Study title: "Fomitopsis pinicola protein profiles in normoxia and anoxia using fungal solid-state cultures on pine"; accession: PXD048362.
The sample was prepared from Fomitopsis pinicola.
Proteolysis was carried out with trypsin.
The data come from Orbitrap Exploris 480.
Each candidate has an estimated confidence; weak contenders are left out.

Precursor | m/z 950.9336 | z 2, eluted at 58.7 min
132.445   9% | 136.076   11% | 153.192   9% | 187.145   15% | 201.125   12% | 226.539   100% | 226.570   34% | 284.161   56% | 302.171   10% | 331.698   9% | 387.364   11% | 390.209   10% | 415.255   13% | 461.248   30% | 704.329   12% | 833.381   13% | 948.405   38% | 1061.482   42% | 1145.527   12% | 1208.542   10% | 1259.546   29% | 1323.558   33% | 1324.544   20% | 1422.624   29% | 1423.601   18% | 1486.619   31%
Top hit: ISTLYDM(ox)LDEQDATNR
Confidence in the match: 99%
Formula: C78H125N21O32S | Calculated monoisotopic mass: 1899.8520 Da | Error: +0.3 ppm | Matched intensity: 65% | Observed mass: 1899.853 Da
Fragment ions:
- y(3), 390.209
- y(4), 461.248
- y(6), 704.329
- y(7), 833.381
- y(8), 948.405
- y(9), 1061.482
- y(10), 1208.542
- y(11), 1323.558
- y(12), 1486.619
- b(2), 201.125
- b(3), 302.171
- b(4), 415.255
- y(11)-CH4SO, 1259.546
- b(3)-H2O, 284.161
- b(12)-H2O, 1422.624
- b(12)-NH3, 1423.601
- imm. Y, 136.076